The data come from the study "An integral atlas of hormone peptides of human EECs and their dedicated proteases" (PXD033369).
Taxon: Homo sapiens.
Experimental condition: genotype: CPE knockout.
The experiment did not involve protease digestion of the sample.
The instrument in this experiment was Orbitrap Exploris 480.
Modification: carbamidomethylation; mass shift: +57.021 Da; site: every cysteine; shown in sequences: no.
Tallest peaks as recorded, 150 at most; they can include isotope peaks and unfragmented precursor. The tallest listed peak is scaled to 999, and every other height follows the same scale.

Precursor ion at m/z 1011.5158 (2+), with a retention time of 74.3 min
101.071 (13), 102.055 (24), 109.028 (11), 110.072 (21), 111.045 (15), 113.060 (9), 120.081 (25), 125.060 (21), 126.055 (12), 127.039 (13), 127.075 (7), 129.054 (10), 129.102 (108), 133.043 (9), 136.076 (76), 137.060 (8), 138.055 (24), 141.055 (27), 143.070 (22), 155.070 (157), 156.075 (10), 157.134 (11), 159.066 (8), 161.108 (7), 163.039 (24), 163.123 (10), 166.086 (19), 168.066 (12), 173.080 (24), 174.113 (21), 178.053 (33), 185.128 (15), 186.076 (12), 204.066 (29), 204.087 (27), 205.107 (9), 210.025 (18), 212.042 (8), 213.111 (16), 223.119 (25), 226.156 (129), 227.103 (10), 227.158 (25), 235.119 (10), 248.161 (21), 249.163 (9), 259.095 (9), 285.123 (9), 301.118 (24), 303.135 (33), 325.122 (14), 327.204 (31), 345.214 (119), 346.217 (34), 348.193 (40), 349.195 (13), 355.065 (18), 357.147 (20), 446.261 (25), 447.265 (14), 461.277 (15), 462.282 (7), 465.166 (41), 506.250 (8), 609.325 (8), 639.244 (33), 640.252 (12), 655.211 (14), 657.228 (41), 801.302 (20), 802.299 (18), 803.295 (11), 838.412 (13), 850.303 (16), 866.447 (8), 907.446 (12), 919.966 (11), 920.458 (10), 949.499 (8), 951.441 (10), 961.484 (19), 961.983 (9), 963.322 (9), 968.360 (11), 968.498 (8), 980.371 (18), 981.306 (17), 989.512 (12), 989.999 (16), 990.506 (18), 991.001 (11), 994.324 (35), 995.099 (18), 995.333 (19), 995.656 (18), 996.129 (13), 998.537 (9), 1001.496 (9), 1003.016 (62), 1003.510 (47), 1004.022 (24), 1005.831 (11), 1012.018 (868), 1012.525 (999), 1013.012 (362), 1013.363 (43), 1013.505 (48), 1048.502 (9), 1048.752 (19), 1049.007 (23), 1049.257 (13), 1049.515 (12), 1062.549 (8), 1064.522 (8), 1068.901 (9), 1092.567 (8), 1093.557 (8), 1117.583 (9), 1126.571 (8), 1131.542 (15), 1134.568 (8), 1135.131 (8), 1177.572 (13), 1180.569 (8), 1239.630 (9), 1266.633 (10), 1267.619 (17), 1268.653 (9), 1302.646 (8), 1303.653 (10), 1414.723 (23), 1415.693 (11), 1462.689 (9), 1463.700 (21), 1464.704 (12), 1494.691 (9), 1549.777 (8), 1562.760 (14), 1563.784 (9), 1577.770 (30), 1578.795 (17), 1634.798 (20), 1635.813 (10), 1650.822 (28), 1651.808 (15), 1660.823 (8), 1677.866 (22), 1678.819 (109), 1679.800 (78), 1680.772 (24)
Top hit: ALYLVCGERGFFYTPKT, probability 0.99
Modifications: only the fixed ones; Theoretical neutral mass: 2021.0081 Da; Precursor error: +4.4 ppm; Bond coverage: 11 of 16; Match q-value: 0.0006; Stretches of unproven order: A1-L2, G7-R9, G10-F11, K16-T17
Peak labels:
102.055,y1-H2O
120.081,imm(F)
133.043,imm(C(cam))
136.076,imm(Y)
157.134,a2
185.128,b2
248.161,y2
327.204,y3-H2O
345.214,y3
346.217,y3 isotope
348.193,b3
349.195,b3 isotope
446.261,y4
447.265,y4 isotope
461.277,b4
462.282,b4 isotope
609.325,y5
1062.549,b9
1266.633,b11
1302.646,y11
1303.653,y11 isotope
1462.689,y12